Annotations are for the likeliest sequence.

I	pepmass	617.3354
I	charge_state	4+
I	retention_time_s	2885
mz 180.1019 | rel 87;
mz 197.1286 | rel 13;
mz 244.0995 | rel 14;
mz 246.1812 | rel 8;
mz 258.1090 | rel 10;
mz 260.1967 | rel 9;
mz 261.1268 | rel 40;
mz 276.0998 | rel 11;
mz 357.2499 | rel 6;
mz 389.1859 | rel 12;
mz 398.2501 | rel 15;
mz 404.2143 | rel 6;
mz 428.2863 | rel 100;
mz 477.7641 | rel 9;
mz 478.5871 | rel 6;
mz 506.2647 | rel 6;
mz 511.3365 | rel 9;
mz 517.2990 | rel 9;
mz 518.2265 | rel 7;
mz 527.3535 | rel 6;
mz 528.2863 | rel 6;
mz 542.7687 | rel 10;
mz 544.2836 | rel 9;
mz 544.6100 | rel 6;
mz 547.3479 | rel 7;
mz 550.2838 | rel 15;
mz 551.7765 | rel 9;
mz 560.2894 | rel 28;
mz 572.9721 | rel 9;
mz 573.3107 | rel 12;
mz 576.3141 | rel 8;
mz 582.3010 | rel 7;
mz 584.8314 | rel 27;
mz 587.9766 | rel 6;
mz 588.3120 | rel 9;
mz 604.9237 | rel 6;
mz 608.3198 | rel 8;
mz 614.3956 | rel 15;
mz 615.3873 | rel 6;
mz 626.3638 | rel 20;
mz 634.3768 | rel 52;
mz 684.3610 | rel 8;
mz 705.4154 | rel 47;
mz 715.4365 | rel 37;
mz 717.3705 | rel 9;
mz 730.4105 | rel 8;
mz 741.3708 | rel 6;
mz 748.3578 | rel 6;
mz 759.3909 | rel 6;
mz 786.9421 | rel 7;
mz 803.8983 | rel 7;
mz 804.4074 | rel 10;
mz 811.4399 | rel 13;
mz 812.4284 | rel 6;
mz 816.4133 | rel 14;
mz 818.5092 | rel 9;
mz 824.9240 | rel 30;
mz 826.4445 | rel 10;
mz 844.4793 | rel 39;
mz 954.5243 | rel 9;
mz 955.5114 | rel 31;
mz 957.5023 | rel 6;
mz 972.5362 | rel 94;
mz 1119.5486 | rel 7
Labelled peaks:
246.1812 y2
547.3479 y5
634.3768 y6
705.4154 y7
818.5092 y8
517.2990 y10(2+)
398.2501 b4
511.3365 b5
626.3638 b6
811.4399 b8
717.3705 b13(2+)
478.5871 b13(3+)
824.9240 b15(2+)
550.2838 b15(3+)
587.9766 b16(3+)
759.3909 b14-NH3(2+)
816.4133 b15-NH3(2+)
588.3120 b16(3+) iso1
Leading candidate: RGLALDGQLKHEDTNLASSTIVK (strong)
Calculated mass: 2465.3238 Da | Error: -4.6 ppm | Explained intensity: 26% | Cleavages seen: 10 of 22 | Protein match: Beta-arrestin-2 (Arrb2, Q91YI4) | Position in protein: 287-309 | Observed mass: 2465.312 Da
Likely also present: IM[Oxidation]QETSVPALK, 2+, precursor 616.83. Ions: y2 260.1967, b2 261.1268, b3 389.1859, y4 428.2863, b4 518.2265, y5 527.3535, y7 715.4365, y8 844.4793, y9 972.5362

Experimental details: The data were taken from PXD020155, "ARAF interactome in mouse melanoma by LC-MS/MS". Taxon: Mus musculus. Sample conditions: strain: NRAS-mutated mouse melanoma cells; material: cultured melanoma cells; medium: HAM F-12 with 10% fetal bovine serum; extract: anti-ARAF immunoprecipitation, on-bead tryptic digest. Protease: trypsin. Acquisition details: instrument Q Exactive HF-X, fragmentation HCD.